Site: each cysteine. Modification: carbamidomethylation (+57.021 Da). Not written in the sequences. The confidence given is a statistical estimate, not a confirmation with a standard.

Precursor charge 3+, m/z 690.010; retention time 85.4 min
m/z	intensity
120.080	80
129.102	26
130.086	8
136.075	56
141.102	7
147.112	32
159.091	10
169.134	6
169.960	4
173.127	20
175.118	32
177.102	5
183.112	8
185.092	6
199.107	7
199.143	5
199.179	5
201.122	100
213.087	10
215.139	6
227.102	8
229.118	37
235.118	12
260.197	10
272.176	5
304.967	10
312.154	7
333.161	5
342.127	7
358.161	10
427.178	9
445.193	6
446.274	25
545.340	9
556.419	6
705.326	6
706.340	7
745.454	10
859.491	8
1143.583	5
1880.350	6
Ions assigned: 120.080 -> immonium F | 129.102 -> y1-H2O | 130.086 -> y1-NH3 | 136.075 -> immonium Y | 147.112 -> y1 | 159.091 -> immonium W | 185.092 -> internal DP-CO | 199.107 -> internal PE-CO | 201.122 -> a2 | 213.087 -> internal DP | 227.102 -> internal PE | 229.118 -> b2 | 260.197 -> y2 | 342.127 -> internal DPE | 358.161 -> b3 | 427.178 -> b4-H2O | 445.193 -> b4 | 446.274 -> y3 | 545.340 -> y4 | 745.454 -> y6 | 859.491 -> y7
First choice: DLESIDPEFYNSIVWIK
Match confidence: 0.99
Theoretical neutral mass: 2067.0201 Da | Cleavages seen: 9 of 16 | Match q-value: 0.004 | Source protein: NEDD4-like E3 ubiquitin-protein ligase WWP2 (Wwp2, Q9DBH0) | Protein's organism: Mus musculus | Neutral mass: 2067.008 Da | Order not fixed by the main ion series: D1-L2, I5-Y10, S12-I13

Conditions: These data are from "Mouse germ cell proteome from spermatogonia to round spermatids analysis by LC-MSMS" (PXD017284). The sample was obtained from Mus musculus. Proteins were digested with trypsin. Fragment spectra were generated by HCD and measured on Q Exactive HF.